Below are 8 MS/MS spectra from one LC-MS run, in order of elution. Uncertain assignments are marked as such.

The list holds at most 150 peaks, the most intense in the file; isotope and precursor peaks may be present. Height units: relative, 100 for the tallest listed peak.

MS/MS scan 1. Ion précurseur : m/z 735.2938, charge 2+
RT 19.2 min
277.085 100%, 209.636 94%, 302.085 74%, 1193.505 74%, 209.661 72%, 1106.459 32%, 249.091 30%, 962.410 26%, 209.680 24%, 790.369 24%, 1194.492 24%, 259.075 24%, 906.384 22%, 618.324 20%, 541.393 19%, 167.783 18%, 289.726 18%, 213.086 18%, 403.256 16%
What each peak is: 618.324 y5, 790.369 y7, 962.410 y9, 1106.459 y11, 1193.505 y12, 277.085 b2, 213.086 b2-CH4SO, 259.075 b2-H2O, 249.091 a2
Peptide: M[Oxidation]ESGSGN[Deamidated]GDSEVQR, highly likely, 85%; or another sequence or form, less likely, 15%

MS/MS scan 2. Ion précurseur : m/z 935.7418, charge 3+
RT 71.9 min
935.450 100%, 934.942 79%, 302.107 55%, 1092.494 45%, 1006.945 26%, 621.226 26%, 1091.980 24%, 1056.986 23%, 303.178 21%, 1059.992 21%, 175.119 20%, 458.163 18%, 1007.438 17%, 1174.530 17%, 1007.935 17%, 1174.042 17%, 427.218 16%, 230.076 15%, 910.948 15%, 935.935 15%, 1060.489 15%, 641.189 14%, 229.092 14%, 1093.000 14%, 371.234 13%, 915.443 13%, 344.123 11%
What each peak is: 175.119 y1, 1006.945 y18^2+, 230.076 b2, 344.123 b3, 458.163 b4, 621.226 b5, 1007.438 y18^2+ isotope, 1007.935 y18^2+ 2nd isotope
Peptide: DNNNYAVETADNGSFREPAMM[Oxidation]IGDR via the M+2 peak, about even, 45%; or DNNNYAVETADNGSFREPAM[Oxidation]MIGDR via the M+2 peak, about even, 40%
Positional isomers that this scan does not fully resolve.

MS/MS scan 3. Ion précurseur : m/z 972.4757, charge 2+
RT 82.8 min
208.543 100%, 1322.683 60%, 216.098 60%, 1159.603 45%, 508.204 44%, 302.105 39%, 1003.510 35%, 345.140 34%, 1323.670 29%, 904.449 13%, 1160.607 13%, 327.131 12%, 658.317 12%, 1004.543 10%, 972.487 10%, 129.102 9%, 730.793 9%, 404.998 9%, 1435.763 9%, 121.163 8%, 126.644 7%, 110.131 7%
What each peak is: 658.317 y6, 904.449 y8, 1003.510 y9, 1159.603 y11, 1322.683 y12, 1435.763 y13, 216.098 b2, 345.140 b3, 508.204 b4, 129.102 y1-H2O, 327.131 b3-H2O, 1160.607 y11 isotope
Peptide: NTEYIYGVVVFTGHDTK via the M+1 peak, almost certain, 99%

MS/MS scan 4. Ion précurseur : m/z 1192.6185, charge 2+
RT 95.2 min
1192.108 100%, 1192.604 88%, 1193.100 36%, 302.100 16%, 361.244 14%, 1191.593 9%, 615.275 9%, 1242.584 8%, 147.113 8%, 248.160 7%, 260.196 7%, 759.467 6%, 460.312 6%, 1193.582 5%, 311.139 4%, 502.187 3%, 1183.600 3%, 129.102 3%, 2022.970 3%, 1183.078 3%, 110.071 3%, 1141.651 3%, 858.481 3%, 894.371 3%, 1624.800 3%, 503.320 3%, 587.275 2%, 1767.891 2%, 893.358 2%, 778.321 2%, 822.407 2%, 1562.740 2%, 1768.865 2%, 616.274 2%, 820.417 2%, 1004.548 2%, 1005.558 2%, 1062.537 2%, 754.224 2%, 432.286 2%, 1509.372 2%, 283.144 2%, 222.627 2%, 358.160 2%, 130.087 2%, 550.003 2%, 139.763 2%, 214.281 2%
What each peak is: 147.113 y1, 260.196 y2, 361.244 y3, 460.312 y4, 759.467 y7, 1141.651 y11, 858.481 y16^2+, 311.139 b2, 1242.584 b10, 1624.800 b14, 2022.970 b18, 1062.537 b19^2+, 129.102 y1-H2O, 130.087 y1-NH3, 283.144 a2, 1183.600 precursor-NH3^2+, 1192.108 precursor^2+, 302.100 internal-DGE, 358.160 internal-LED, 1192.604 precursor^2+ isotope, 1193.100 precursor^2+ 2nd isotope
Peptide: FYLEDSMISRPGLDGEIVTIK via the M+1 peak, highly likely, 90%

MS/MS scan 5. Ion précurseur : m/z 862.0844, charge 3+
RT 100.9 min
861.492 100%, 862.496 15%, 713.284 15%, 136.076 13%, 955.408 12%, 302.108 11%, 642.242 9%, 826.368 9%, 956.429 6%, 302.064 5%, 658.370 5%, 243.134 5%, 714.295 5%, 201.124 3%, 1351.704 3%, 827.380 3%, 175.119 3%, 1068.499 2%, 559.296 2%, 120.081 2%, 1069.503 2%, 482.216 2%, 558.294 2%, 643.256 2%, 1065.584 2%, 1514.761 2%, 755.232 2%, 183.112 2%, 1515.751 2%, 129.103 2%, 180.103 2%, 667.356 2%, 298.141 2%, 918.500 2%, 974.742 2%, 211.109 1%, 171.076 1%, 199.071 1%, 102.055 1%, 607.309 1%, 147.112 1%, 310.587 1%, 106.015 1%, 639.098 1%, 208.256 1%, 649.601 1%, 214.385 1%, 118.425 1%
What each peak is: 175.119 y1, 482.216 y3, 642.242 y4, 713.284 y5, 826.368 y6, 955.408 y7, 1068.499 y8, 1514.761 b14, 199.071 b2-H2O, 918.500 b9-H2O, 102.055 a1, 183.112 internal-SI-H2O, 201.124 internal-SI, 243.134 internal-LE, 120.081 immonium F, 136.076 immonium Y, 1069.503 y8 isotope
Peptide: ESIAVVHSIQETGYLELAC[Carbamidomethyl]C[Carbamidomethyl]FR via the M+2 peak, highly likely, 90%

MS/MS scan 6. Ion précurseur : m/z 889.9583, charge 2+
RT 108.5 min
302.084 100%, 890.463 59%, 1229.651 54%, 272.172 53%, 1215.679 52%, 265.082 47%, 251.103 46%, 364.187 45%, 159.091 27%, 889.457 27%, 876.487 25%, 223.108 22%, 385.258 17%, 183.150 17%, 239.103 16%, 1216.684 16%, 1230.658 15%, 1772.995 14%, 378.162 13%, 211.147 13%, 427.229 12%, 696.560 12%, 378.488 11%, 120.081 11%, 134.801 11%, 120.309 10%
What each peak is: 272.172 y2, 385.258 y3, 251.103 b2, 223.108 a2, 120.081 immonium F
Peptide: YSSNDAIKATGFHIPR via the M+2 peak, about even, 60%; or another sequence or form, about even, 40%

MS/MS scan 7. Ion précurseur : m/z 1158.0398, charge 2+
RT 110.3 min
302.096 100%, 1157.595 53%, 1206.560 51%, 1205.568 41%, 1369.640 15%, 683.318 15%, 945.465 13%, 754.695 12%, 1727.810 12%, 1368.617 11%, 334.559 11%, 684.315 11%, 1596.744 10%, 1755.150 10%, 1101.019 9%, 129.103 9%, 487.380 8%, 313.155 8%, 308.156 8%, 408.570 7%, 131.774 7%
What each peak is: 683.318 y5, 945.465 y7, 1205.568 y9, 1368.617 y10, 1596.744 y12, 1727.810 y13, 1206.560 b11, 1369.640 b12, 129.103 y1-H2O
Peptide: TGSPLMMN[Deamidated]LYPYYVYMQNK via the M+1 peak, more likely than not, 70%; or TGSPLMMNLYPYYVYMQNK via the M+2 peak, less likely, 20%
Deamidation and a 13C precursor both add about 1 Da.

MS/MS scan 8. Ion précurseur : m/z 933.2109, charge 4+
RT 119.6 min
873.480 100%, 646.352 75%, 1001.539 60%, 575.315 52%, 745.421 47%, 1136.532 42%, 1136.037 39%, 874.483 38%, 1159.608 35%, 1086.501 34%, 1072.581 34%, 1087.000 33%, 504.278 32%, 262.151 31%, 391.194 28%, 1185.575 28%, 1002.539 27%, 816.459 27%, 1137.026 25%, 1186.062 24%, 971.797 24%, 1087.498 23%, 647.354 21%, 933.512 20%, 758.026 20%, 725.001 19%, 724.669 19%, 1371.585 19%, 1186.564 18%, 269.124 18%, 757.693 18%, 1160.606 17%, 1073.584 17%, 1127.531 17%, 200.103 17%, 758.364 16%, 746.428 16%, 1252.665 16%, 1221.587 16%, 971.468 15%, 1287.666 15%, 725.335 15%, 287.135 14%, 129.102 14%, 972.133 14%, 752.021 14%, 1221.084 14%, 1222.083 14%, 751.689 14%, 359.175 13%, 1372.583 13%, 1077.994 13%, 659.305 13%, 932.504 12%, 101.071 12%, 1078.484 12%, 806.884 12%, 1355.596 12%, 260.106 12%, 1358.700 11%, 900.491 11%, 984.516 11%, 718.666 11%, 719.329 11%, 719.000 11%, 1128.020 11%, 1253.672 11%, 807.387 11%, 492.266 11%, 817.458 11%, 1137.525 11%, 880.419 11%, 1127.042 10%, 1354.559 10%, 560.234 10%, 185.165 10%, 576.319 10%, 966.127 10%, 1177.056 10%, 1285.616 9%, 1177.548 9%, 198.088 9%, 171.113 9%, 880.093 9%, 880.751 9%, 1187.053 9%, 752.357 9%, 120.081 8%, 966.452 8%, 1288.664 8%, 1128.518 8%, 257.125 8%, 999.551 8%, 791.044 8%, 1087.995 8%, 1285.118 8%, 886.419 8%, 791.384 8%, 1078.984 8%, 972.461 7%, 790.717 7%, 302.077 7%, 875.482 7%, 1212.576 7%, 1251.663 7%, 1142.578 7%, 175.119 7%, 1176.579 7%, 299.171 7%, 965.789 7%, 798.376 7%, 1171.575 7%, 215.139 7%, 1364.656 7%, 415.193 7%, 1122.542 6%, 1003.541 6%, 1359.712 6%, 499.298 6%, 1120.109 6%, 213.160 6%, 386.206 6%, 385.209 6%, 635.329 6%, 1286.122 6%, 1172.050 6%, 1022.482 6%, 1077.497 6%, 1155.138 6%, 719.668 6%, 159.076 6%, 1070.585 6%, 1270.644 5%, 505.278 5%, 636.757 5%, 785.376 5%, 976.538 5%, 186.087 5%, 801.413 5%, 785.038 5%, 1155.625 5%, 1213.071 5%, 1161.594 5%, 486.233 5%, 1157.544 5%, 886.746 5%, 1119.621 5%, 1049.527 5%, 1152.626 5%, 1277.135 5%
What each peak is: 175.119 y1, 262.151 y2, 391.194 y3, 504.278 y4, 575.315 y5, 646.352 y6, 745.421 y7, 816.459 y8, 873.480 y9, 1001.539 y10, 1072.581 y11, 1159.608 y12, 1287.666 y13, 1358.700 y14, 260.106 b2, 359.175 b3, 636.757 b11^2+, 1371.585 b12, 806.884 b14^2+, 1086.501 b19^2+, 724.669 b19^3+, 1136.037 b20^2+, 757.693 b20^3+, 1185.575 b21^2+, 790.717 b21^3+, 1221.084 b22^2+, 1285.118 b23^2+, 971.468 b27^3+, 984.516 y10-NH3, 492.266 y10-H2O^2+, 1142.578 y12-NH3, 1270.644 y13-NH3, 635.329 y13-H2O^2+, 1049.527 y21-H2O^2+, 1354.559 b12-NH3, 798.376 b14-NH3^2+, 1077.497 b19-H2O^2+, 1077.994 b19-NH3^2+, 1127.531 b20-NH3^2+, 1177.056 b21-NH3^2+, 1212.576 b22-NH3^2+, 101.071 a1, 159.076 internal-SA, 171.113 internal-AV, 186.087 internal-QG, 200.103 internal-AQ, 257.125 internal-AQG, 269.124 internal-AQS-H2O, 287.135 internal-AQS, 299.171 internal-VAQ, 385.209 internal-AALE, 386.206 internal-VAQS, 415.193 internal-QSAQ, 560.234 internal-PEGFE, 659.305 internal-PEGFEV, 120.081 immonium F, 505.278 y4 isotope, 576.319 y5 isotope, 647.354 y6 isotope, 725.001 b19^3+ isotope, 725.335 b19^3+ 2nd isotope, 746.428 y7 isotope, 758.026 b20^3+ isotope, 758.364 b20^3+ 2nd isotope, 791.044 b21^3+ isotope, 791.384 b21^3+ 2nd isotope, 807.387 b14^2+ isotope, 817.458 y8 isotope, 874.483 y9 isotope, 875.482 y9 2nd isotope, 971.797 b27^3+ isotope, 972.133 b27^3+ 2nd isotope, 972.461 b27^3+ 3rd isotope, 1002.539 y10 isotope, 1003.541 y10 2nd isotope, 1073.584 y11 isotope, 1087.000 b19^2+ isotope, 1087.498 b19^2+ 2nd isotope, 1087.995 b19^2+ 3rd isotope, 1136.532 b20^2+ isotope, 1137.026 b20^2+ 2nd isotope, 1137.525 b20^2+ 3rd isotope, 1160.606 y12 isotope, 1177.548 b21-NH3^2+ isotope, 1213.071 b22-NH3^2+ isotope, 1221.587 b22^2+ isotope, 1222.083 b22^2+ 2nd isotope, 1285.616 b23^2+ isotope, 1286.122 b23^2+ 2nd isotope, 1288.664 y13 isotope, 1359.712 y14 isotope, 1372.583 b12 isotope
Peptide: QMVWMSHGDEAVKLPEGFEVVAQSAQGAVAALESR via the M+2 peak, almost certain, 99%

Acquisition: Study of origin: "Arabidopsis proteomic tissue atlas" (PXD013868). Species: Arabidopsis thaliana. The sample: strain: Columbia-0; genotype: wild type. The enzyme used for digestion was trypsin. Which instrument and fragmentation? Q Exactive HF and HCD.